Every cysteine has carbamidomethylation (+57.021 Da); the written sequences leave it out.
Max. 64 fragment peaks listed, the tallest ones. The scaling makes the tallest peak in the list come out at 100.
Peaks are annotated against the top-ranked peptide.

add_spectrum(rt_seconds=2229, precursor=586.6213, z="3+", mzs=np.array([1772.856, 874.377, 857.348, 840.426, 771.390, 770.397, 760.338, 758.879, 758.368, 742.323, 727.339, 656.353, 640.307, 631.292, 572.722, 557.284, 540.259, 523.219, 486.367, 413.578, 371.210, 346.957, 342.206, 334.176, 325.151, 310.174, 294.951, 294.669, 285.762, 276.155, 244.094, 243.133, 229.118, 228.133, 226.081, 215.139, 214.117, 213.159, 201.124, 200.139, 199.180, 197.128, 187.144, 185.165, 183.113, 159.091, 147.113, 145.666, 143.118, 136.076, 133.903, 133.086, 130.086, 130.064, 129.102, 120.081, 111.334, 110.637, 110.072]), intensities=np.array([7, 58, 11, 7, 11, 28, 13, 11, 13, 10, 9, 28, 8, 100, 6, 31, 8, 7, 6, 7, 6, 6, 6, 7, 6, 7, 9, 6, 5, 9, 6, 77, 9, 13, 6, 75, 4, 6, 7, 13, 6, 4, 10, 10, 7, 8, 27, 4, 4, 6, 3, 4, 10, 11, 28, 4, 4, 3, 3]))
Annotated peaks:
mz,ion
147.113,y1
276.155,y2
631.292,y5
760.338,y6
874.377,y7
371.210,b3
557.284,b4
656.353,b5
770.397,b6
129.102,y1-H2O
130.086,y1-NH3
742.323,y6-H2O
857.348,y7-NH3
540.259,b4-NH3
200.139,internal NL-CO
214.117,internal VN
226.081,internal NE-H2O
228.133,internal NL
244.094,internal NE
159.091,immonium W
Hits:
* KNQWVNLNEPEEEK at M+1 (90%)
Chemical formula: C76H117N21O27
Theoretical neutral mass: 1755.8428 Da
Intensity explained: 51%
Backbone bonds with an ion: 9 of 13
Taxon: Homo sapiens

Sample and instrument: The material is from Homo sapiens. Digestion was done with trypsin. Fragmentation: HCD.